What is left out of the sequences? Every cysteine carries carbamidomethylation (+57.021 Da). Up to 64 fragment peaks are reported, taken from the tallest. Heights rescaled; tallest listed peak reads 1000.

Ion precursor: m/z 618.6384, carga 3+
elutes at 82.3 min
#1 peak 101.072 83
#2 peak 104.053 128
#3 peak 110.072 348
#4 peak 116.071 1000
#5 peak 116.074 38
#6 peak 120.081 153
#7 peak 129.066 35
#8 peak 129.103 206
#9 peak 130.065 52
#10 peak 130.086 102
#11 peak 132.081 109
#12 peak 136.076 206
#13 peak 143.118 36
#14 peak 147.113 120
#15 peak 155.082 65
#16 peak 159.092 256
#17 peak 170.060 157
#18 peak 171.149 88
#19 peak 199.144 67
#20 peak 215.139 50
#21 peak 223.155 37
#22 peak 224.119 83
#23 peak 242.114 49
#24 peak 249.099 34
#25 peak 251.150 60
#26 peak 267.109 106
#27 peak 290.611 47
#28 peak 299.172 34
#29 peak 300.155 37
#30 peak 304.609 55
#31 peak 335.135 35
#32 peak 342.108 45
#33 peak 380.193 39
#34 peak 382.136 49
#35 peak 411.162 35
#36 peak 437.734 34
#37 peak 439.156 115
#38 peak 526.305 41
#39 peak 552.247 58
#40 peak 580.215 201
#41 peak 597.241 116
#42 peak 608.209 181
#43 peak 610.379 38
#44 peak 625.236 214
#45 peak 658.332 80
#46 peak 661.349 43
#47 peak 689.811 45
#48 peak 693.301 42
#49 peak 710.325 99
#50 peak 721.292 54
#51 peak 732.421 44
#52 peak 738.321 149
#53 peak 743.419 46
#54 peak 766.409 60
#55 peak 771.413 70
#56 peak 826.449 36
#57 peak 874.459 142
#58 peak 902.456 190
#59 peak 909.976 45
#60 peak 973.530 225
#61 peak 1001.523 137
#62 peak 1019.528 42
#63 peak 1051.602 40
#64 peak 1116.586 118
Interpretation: WGDEHIPGSPYRIMVP
Certainty: very likely, 90%
Modified residues: none; Molecular formula: C85H124N22O23S; Mass error: +0.2 ppm; Cleavages seen: 5 of 15; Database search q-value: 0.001; Protein match: Filamin-A (Flna, Q8BTM8); Observed mass: 1852.893 Da; Stretches of unproven order: W1-H5, G8-M14
Identified fragments:
#1 peak 101.072 83 <unassigned>
#2 peak 104.053 128 <M immonium>
#3 peak 110.072 348 <H immonium>
#4 peak 116.071 1000 <y1>
#5 peak 116.074 38 <unassigned>
#6 peak 120.081 153 <unassigned>
#7 peak 129.066 35 <unassigned>
#8 peak 129.103 206 <unassigned>
#9 peak 130.065 52 <unassigned>
#10 peak 130.086 102 <unassigned>
#11 peak 132.081 109 <unassigned>
#12 peak 136.076 206 <Y immonium>
#13 peak 143.118 36 <unassigned>
#14 peak 147.113 120 <unassigned>
#15 peak 155.082 65 <unassigned>
#16 peak 159.092 256 <W immonium>
#17 peak 170.060 157 <unassigned>
#18 peak 171.149 88 <unassigned>
#19 peak 199.144 67 <unassigned>
#20 peak 215.139 50 <y2>
#21 peak 223.155 37 <unassigned>
#22 peak 224.119 83 <unassigned>
#23 peak 242.114 49 <internal PGS>
#24 peak 249.099 34 <unassigned>
#25 peak 251.150 60 <unassigned>
#26 peak 267.109 106 <unassigned>
#27 peak 290.611 47 <unassigned>
#28 peak 299.172 34 <unassigned>
#29 peak 300.155 37 <unassigned>
#30 peak 304.609 55 <unassigned>
#31 peak 335.135 35 <unassigned>
#32 peak 342.108 45 <unassigned>
#33 peak 380.193 39 <internal EHI>
#34 peak 382.136 49 <internal DEH>
#35 peak 411.162 35 <unassigned>
#36 peak 437.734 34 <unassigned>
#37 peak 439.156 115 <internal GDEH>
#38 peak 526.305 41 <unassigned>
#39 peak 552.247 58 <unassigned>
#40 peak 580.215 201 <unassigned>
#41 peak 597.241 116 <a5>
#42 peak 608.209 181 <unassigned>
#43 peak 610.379 38 <unassigned>
#44 peak 625.236 214 <b5>
#45 peak 658.332 80 <internal PGSPYR>
#46 peak 661.349 43 <internal PYRIM>
#47 peak 689.811 45 <b12-NH3++>
#48 peak 693.301 42 <unassigned>
#49 peak 710.325 99 <a6>
#50 peak 721.292 54 <unassigned>
#51 peak 732.421 44 <unassigned>
#52 peak 738.321 149 <b6>
#53 peak 743.419 46 <unassigned>
#54 peak 766.409 60 <unassigned>
#55 peak 771.413 70 <unassigned>
#56 peak 826.449 36 <unassigned>
#57 peak 874.459 142 <unassigned>
#58 peak 902.456 190 <unassigned>
#59 peak 909.976 45 <unassigned>
#60 peak 973.530 225 <unassigned>
#61 peak 1001.523 137 <y9-H2O>
#62 peak 1019.528 42 <y9>
#63 peak 1051.602 40 <unassigned>
#64 peak 1116.586 118 <y10>

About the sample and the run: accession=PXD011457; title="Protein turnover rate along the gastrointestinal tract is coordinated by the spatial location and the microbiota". Material from Mus musculus was analysed. The sample: fraction: SAX fraction pH 3. Protease used: trypsin. Fragmentation method: HCD.